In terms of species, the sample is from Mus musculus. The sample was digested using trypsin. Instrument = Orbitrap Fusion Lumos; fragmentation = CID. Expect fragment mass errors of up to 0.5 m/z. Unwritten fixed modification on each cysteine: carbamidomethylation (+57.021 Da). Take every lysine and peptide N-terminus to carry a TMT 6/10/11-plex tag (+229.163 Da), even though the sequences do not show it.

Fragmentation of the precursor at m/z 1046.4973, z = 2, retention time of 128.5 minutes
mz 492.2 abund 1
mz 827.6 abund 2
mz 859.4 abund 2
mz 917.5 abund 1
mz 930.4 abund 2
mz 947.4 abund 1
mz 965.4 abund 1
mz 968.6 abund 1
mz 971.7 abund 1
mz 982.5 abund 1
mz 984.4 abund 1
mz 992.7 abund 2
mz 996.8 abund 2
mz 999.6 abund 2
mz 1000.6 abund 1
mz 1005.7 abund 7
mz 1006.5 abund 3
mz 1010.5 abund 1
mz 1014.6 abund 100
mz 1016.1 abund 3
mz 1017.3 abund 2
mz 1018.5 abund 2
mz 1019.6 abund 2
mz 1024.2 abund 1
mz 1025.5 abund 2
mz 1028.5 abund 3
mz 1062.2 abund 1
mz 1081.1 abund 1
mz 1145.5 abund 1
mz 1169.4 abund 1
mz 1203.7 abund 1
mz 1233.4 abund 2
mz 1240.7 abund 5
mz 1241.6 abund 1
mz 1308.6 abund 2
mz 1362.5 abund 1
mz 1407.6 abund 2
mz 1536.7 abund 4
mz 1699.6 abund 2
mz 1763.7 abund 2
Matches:
1. VTGNEEASQYVESM(+15.99)FR [very likely, 90%]
Elemental formula: C86[13C]4H139N22[15N]O32S
Error: +0.9 ppm
Explained intensity: 4%
Bonds covered: 3 of 15
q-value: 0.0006
Source protein: Guanylyl cyclase-activating protein 2 (Guca1b, Q8VBV8)
Taxon: Mus musculus
Observed mass: 2090.980 Da
Residues whose order the peaks leave open: V1-Y10, S13-R16
Fragment assignments: [(1308.6, "b10"), (1407.6, "b11"), (1536.7, "b12")]